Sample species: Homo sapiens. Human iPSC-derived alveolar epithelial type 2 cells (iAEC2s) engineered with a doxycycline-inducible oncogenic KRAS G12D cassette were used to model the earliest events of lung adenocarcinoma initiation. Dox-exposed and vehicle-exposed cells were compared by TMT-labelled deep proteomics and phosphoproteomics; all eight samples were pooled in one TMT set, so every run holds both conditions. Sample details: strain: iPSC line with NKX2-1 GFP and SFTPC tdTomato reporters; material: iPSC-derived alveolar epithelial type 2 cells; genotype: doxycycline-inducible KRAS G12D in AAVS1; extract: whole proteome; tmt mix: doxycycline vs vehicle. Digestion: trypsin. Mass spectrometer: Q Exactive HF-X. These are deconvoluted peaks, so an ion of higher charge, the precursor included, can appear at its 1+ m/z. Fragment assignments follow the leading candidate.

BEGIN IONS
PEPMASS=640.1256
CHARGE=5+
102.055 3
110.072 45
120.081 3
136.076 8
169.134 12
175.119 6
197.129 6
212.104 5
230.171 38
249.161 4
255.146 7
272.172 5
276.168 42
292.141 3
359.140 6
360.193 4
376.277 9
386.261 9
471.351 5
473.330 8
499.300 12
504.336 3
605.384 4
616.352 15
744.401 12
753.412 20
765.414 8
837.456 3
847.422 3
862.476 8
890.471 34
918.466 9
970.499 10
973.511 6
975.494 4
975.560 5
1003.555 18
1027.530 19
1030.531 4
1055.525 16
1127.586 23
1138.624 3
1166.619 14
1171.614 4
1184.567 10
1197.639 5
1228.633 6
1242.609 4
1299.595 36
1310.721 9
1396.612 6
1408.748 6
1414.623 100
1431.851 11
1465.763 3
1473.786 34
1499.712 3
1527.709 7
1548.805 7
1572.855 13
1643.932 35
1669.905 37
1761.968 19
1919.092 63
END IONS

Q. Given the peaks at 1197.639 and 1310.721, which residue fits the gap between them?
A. A difference of 113.082 is observed; it matches leucine or isoleucine (L/I), residue mass 113.084.

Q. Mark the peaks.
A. {"y(1)": 175.119, "y(2)": 272.172, "y(4)": 499.300, "y(9)": 970.499, "y(11)": 1197.639, "y(12)": 1310.721, "y(13)": 1473.786, "y(14)": 1572.855, "y(15)": 1669.905, "b(4)": 744.401, "b(6)": 918.466, "b(7)": 1055.525, "b(8)": 1184.567, "b(9)": 1299.595, "b(10)": 1414.623, "b(11)": 1527.709, "y(2)-NH3": 255.146, "b(10)-H2O": 1396.612, "a(6)": 890.471, "a(7)": 1027.530, "a(11)": 1499.712, "int(PV-CO)": 169.134, "int(PV)": 197.129, "int(PVY)": 360.193, "Imm-E": 102.055, "Imm-H": 110.072, "Imm-Y": 136.076, "cleaved tag": 230.171}

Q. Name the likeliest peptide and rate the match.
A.
- (tmt)-RGWDSSHEDDLPVYLARPGTTDQVPR (confidence 99%)

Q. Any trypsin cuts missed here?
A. Yes; the enzyme missed 1, after R1.

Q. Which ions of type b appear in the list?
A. b4, b6, b7, b8, b9, b10 and b11.